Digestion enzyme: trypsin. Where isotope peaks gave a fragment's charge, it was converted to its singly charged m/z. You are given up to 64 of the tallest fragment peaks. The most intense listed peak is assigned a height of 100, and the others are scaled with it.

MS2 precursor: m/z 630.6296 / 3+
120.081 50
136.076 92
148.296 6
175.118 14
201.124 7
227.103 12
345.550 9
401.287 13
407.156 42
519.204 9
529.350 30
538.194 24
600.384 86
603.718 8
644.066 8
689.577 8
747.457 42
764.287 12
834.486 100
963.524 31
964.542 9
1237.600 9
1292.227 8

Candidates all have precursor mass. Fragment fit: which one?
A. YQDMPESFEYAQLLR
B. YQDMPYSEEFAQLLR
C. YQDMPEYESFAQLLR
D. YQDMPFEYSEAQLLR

The answer is C. Ion matches (b and y): 7 for A, 7 for B, 10 for C and 6 for D.

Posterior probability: 0.99
Annotated peaks: 120.081 is imm F; 136.076 is imm Y; 175.118 is y1; 227.103 is internal PE; 401.287 is y3; 407.156 is b3; 529.350 is y4; 538.194 is b4; 600.384 is y5; 747.457 is y6; 764.287 is b6; 834.486 is y7; 963.524 is y8; 1237.600 is y10-H2O